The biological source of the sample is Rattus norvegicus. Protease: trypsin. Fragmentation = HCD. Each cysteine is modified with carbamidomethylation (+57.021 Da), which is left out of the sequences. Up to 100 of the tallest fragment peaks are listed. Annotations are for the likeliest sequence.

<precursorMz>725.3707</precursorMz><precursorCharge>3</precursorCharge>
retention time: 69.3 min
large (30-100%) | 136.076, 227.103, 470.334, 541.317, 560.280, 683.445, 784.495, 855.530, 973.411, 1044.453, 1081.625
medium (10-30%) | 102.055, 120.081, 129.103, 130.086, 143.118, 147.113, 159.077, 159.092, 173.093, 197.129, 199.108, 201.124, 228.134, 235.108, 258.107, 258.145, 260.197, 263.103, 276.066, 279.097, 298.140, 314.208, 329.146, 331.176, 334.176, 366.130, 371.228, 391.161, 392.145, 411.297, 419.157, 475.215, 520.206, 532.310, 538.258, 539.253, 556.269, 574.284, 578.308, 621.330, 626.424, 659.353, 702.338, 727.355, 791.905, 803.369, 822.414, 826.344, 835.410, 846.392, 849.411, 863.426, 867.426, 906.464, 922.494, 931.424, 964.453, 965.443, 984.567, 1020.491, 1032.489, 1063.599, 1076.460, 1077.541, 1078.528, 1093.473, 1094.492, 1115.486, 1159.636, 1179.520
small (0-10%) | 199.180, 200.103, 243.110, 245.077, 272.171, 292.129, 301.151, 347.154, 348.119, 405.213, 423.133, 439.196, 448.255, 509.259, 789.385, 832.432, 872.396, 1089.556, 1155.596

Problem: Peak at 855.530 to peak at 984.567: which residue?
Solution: The gap comes to 129.037. The residue that fits is glutamate (E), residue mass 129.043.

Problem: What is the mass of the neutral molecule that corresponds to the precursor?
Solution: Neutral mass: 2173.090 Da; formula: (m/z − 1.00728) × 3.

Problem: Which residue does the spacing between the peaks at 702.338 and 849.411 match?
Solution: It works out to 147.073, which fits phenylalanine (F) (residue mass 147.068).

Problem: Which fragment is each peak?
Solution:
541.317 y11(2+)
683.445 y7
470.334 y4
784.495 y8
855.530 y9
227.103 internal EP
1081.625 y11
147.113 y1
475.215 b5
574.284 b6
532.310 y11-18(2+)
1093.473 b10
298.140 internal PEA
626.424 y6
258.107 b3-18
120.081 imm. F
228.134 internal QV
329.146 b4-18
702.338 b7
556.269 b6-18
984.567 y10
260.197 y2
130.086 y1-17
263.103 internal FD
235.108 internal FD-28
159.077 internal TG
1076.460 b10-17
392.145 internal FDE
849.411 b8
102.055 imm. E
199.108 internal EP-28
520.206 internal QFDE
791.905 y15-18(2+)
173.093 internal TA
197.129 internal VP
391.161 internal QFD
129.103 y1-18
200.103 internal AQ
347.154 b4
301.151 internal TAQ
245.077 internal DE

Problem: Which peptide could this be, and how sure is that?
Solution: {"SSTAQVQFDEPEATGGVPILK": "99%"}

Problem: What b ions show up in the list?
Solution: b4, b5, b6, b7, b8 and b10.